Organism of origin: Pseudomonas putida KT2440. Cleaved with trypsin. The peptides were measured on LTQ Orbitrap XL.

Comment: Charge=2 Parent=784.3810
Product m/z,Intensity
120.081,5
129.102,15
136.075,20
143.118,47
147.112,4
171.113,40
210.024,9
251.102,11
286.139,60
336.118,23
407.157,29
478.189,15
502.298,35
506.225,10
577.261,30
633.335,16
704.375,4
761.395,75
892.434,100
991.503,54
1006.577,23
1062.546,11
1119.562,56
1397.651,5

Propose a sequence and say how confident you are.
{"AVDYGAVMGAMGGLQK": "99%"}

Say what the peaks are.
892.434	y9
761.395	y8
286.139	b3
1119.562	y12
991.503	y10
143.118	a2
171.113	b2
502.298	y5
577.261	b6
407.157	DYGA internal
336.118	DYG internal
136.075	Y immonium
633.335	y6
129.102	y1-H2O
1062.546	y11
506.225	b5
1397.651	y14
704.375	y7
147.112	y1

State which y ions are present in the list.
y1, y5, y6, y7, y8, y9, y10, y11, y12 and y14.

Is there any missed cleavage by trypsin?
Missed sites: 0.

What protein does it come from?
Tol-Pal system protein TolR (tolR, Q88NI7), residues 122 to 137.

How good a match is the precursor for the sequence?
Error in ppm: -3.8 (calculated m/z 784.3840).